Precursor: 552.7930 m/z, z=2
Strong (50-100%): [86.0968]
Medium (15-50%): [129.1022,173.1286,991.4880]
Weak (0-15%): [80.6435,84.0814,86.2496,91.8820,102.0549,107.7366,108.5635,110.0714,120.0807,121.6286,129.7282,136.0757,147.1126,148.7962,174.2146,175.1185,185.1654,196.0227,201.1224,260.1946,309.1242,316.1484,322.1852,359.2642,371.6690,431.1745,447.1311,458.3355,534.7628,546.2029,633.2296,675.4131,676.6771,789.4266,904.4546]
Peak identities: y1 +K = 147.1126, y2 +L = 260.1946, y7 = 789.4266, y8 +D = 904.4546, y9 +S = 991.4880, b2 +LS = 201.1224, b3 +D = 316.1484, y1-H2O = 129.1022, a2 = 173.1286, immonium K-NH3 = 84.0814, immonium L/I = 86.0968, immonium E = 102.0549
Peptide call: LSDIGEETLK
Confidence: 0.99
Modifications: none
Formula: C47H81N11O19
Theoretical neutral mass: 1103.5710 Da
Explained intensity: 62%
Backbone bonds with an ion: 5 of 9
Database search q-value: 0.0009
Taxon: Aspergillus brasiliensis
Measured neutral mass: 1103.571 Da
Order taken from the database: I4-T8

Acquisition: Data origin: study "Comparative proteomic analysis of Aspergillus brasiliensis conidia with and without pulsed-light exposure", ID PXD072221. Taxon: Aspergillus brasiliensis CBS 101740. Conditions of this sample: strain: CBS 101740; material: conidia; treatment: untreated control; dose: 0 J/cm2. Peptides were generated by digestion with trypsin. Data acquired on Q Exactive HF.